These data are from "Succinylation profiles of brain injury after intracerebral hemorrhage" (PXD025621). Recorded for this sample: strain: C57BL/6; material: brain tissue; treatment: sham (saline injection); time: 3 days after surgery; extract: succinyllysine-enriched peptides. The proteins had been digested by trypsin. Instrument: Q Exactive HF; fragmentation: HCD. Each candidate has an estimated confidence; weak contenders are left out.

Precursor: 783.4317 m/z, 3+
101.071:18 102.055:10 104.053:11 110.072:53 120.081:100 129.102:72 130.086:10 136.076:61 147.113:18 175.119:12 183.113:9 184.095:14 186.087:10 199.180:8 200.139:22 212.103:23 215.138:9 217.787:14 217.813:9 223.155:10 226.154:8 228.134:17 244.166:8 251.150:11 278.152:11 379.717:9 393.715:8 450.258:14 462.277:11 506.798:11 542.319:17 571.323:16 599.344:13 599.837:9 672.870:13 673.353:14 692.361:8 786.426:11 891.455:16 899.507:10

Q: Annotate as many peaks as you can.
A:
147.113	y1
278.152	y2
462.277	y4
692.361	y6
891.455	y8
673.353	b5
786.426	b6
393.715	b6^2+
899.507	b7
450.258	b7^2+
506.798	b8^2+
542.319	b9^2+
599.344	b10^2+
672.870	b11^2+
129.102	y1-18
130.086	y1-17
186.087	internal AN
223.155	internal LH-28
251.150	internal LH
101.071	immonium Q
102.055	immonium E
104.053	immonium M
110.072	immonium H
120.081	immonium F

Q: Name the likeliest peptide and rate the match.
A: GLHHK(succ)ILLANFLAQTEALMK, probability 99%

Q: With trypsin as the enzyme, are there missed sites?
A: No missed cleavages.

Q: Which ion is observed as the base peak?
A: The ion at m/z 120.081 is immonium F, corresponding to the immonium ion of phenylalanine.

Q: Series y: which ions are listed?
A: y1, y2, y4, y6 and y8.